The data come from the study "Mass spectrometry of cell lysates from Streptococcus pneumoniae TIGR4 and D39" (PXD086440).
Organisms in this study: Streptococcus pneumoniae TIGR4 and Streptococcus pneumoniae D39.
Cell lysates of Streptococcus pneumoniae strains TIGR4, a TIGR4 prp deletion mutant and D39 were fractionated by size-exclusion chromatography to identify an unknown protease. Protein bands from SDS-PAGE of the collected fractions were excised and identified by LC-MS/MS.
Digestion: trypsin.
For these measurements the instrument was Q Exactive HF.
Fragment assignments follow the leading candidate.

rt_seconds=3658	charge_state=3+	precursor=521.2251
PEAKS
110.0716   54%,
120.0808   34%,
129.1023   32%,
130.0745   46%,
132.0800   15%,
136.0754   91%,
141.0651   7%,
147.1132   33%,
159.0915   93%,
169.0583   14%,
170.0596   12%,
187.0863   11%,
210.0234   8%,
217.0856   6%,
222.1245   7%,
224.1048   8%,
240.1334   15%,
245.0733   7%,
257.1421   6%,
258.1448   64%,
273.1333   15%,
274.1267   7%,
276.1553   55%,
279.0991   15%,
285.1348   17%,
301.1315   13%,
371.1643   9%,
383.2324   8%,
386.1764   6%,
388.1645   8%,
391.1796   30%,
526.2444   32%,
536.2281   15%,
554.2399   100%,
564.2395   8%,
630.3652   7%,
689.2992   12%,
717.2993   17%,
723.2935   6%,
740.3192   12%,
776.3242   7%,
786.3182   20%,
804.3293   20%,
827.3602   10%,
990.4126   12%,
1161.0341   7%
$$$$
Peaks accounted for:
| m/z | ion |
|---|---|
| 554.2399 | y4+ |
| 159.0915 | W immonium |
| 136.0754 | Y immonium |
| 258.1448 | y2-H2O+ |
| 276.1553 | y2+ |
| 110.0716 | H immonium |
| 120.0808 | F immonium |
| 147.1132 | y1+ |
| 129.1023 | y1-H2O+ |
| 391.1796 | y3+ |
| 804.3293 | b7-H2O+ |
| 285.1348 | internal-FH |
| 717.2993 | b6-H2O+ |
| 536.2281 | y4-H2O+ |
| 169.0583 | b2-H2O+ |
| 990.4126 | y7+ |
| 740.3192 | y5+ |
| 187.0863 | y3-H2O++ |
| 827.3602 | y6+ |
| 564.2395 | y8++ |
| 245.0733 | internal-DE |
| 723.2935 | y5-NH3+ |
| 386.1764 | internal-TFH |
Best candidate: EGTFHYSWYDEK 99%
Modified residues: none
Calculated monoisotopic mass: 1560.6521 Da
Precursor error: +0.9 ppm
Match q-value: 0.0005
Source protein: 6-phosphogluconate dehydrogenase, decarboxylating (gnd, A0A0H2ZLA5)
Position in protein: 463-474
Taxon: Streptococcus pneumoniae
Precursor neutral mass: 1560.653 Da
Order not fixed by the main ion series: E1-F4